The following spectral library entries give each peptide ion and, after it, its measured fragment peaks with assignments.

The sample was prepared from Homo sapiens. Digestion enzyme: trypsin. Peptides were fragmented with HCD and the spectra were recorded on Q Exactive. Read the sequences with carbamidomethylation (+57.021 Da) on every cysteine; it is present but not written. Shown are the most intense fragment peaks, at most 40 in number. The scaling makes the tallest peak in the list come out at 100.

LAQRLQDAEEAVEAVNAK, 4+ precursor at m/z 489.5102
102.055(61) [immonium E]
120.081(14)
129.102(49) [y1-18]
143.118(10)
147.112(12) [y1]
157.133(16) [a2]
185.128(14) [b2]
201.087(19) [int AE]
218.149(18) [y2]
259.092(13) [int EE]
285.154(11) [int AVN]
315.165(18) [y3-17]
327.213(17)
330.129(10) [int AEE]
332.192(42) [y3]
398.286(11)
413.231(18) [b7^2]
426.281(22)
431.260(28) [y4]
434.752(10)
448.750(14) [b8^2]
502.297(62) [y5]
513.272(25) [b9^2]
548.281(59) [y15^3]
555.324(30)
577.792(18) [b10^2]
613.329(26) [y6-18]
631.339(100) [y6]
710.428(26) [b6]
712.370(13)
730.407(16) [y7]
825.455(29) [b7]
841.412(10)
896.493(32) [b8]
912.450(10)
992.412(18)
1025.534(45) [b9]
1041.493(11)
1154.578(21) [b10]
1225.612(11) [b11]
Assignment confidence: high, 99%

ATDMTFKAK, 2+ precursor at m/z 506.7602
100.076(43)
104.053(12) [immonium M]
110.060(16)
127.086(18)
129.102(52) [y1-18]
130.086(9) [y1-17]
145.097(68) [a2]
147.112(13) [y1]
155.081(28) [b2-18]
171.076(14)
173.092(37) [b2]
189.087(7) [int TD-28]
217.081(17) [int TD]
218.150(20) [y2]
219.079(14) [int DM-28]
247.074(8) [int DM]
270.108(34) [b3-18]
276.170(25) [int FK]
288.118(29) [b3]
328.234(5) [y3-18]
330.111(16) [int TDM-18]
346.244(26) [y3]
348.122(19) [int TDM]
363.204(7) [y6^2]
420.717(10) [y7^2]
448.255(10) [int TFKA]
462.234(7) [y8-18^2]
471.240(18) [y8^2]
477.179(11)
493.312(31) [y4]
497.754(6) [parent-18^2]
579.293(9)
594.359(66) [y5]
676.310(8)
694.320(18)
707.390(5) [y6-18]
725.399(56) [y6]
822.417(10) [y7-18]
840.425(100) [y7]
941.472(13) [y8]
Assignment confidence: high, 99%